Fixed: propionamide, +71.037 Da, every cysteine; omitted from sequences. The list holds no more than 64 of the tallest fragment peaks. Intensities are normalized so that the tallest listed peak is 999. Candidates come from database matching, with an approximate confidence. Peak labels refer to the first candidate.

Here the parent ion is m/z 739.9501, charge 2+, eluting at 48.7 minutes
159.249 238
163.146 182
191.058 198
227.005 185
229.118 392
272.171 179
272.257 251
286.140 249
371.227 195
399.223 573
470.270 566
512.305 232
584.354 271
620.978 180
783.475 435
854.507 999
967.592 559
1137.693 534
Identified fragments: 272.171 -> y2, 470.270 -> y4, 854.507 -> y8, 967.592 -> y9, 1137.693 -> y11, 229.118 -> b2, 399.223 -> b4, 512.305 -> b5, 371.227 -> a4
Call: DLIGLIASLIPTPR
Confidence: very high, 99%
Mods: none
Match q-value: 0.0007
Neutral mass: 1477.886 Da
Termini: one end was not made by the enzyme
Order not fixed by the main ion series: D1-L2, A7-I10, P11-T12, P13-R14

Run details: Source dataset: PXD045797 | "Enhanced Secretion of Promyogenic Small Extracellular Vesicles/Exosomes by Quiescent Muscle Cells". Sample source (organism): Mus musculus. Conditions of this sample: strain: C2C12A2 myoblast subclone; material: small extracellular vesicles (exosomes) from culture supernatant; extract: ultracentrifugation exosome pellet, SDS-PAGE in-gel trypsin digest. For digestion, trypsin was used. Spectra from Orbitrap Exploris 240, fragmentation method HCD.